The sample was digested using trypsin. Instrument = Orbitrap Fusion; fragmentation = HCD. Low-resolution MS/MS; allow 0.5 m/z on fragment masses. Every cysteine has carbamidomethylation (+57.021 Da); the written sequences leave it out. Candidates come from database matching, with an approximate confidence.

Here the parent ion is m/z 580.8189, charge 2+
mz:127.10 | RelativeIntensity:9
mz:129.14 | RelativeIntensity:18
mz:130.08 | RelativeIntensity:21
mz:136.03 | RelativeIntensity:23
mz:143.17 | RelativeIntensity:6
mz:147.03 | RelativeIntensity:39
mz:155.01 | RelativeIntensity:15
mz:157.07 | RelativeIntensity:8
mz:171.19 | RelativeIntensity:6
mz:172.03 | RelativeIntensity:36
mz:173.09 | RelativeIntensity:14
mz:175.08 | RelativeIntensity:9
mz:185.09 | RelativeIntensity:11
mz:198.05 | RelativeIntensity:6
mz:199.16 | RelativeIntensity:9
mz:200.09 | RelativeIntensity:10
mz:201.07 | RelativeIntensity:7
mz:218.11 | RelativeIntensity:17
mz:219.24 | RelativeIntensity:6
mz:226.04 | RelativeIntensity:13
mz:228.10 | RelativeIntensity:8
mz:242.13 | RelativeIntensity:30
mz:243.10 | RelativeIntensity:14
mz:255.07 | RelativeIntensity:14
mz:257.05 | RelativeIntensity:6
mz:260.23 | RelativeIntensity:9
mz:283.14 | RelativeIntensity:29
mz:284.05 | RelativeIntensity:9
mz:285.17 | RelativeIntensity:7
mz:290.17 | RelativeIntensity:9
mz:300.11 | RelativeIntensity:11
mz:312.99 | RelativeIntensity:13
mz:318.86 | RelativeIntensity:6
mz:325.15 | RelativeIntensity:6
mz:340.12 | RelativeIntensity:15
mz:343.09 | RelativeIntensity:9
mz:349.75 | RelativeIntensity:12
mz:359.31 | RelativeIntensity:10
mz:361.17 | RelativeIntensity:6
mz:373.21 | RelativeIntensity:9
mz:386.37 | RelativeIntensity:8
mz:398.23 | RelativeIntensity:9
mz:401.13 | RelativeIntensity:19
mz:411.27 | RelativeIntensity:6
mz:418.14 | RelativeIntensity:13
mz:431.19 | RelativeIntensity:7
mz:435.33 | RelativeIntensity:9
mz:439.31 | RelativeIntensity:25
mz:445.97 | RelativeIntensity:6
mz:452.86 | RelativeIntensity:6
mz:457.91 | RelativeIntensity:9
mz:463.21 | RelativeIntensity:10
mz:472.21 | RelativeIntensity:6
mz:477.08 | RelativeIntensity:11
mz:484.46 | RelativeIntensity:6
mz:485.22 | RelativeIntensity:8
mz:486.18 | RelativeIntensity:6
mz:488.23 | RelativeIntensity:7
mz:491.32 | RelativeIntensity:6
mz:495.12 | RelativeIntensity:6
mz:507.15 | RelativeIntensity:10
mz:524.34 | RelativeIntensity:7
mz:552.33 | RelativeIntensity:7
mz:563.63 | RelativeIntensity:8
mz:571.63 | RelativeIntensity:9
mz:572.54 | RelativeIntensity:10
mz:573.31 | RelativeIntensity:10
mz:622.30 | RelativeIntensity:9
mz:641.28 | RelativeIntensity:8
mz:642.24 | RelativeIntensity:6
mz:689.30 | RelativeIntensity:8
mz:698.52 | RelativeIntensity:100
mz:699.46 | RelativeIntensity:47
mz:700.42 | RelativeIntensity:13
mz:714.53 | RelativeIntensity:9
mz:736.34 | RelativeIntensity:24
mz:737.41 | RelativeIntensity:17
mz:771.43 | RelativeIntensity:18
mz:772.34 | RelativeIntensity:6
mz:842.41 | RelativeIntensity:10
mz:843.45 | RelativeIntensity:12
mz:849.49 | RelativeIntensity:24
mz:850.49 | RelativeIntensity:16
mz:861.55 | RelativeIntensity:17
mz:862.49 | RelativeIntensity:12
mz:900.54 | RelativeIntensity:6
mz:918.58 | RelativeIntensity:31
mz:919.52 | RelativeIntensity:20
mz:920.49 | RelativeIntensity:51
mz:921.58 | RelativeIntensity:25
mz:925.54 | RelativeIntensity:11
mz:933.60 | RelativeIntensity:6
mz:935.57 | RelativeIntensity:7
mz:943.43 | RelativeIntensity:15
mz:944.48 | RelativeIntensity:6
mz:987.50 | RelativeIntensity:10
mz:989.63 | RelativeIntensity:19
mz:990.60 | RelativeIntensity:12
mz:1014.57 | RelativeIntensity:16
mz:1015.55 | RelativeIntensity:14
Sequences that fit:
* GNAGYPLEVIK (0.99)
Modifications: none
Molecular formula: C53H85N13O16
Theoretical neutral mass: 1159.6237 Da
Intensity explained: 40%
Fragment ions:
129.14 → y1-H2O
130.08 → y1-NH3
136.03 → Y immonium
147.03 → y1
155.01 → b2-NH3
172.03 → b2
226.04 → b3-NH3
243.10 → b3
260.23 → y2
283.14 → b4-NH3
300.11 → b4
349.75 → y6++
359.31 → y3
463.21 → b5
488.23 → y4
552.33 → y10++
698.52 → y6
699.46 → y6 13C
861.55 → y7
900.54 → y8-H2O
918.58 → y8
919.52 → y8 13C
989.63 → y9
990.60 → y9 13C
1014.57 → b10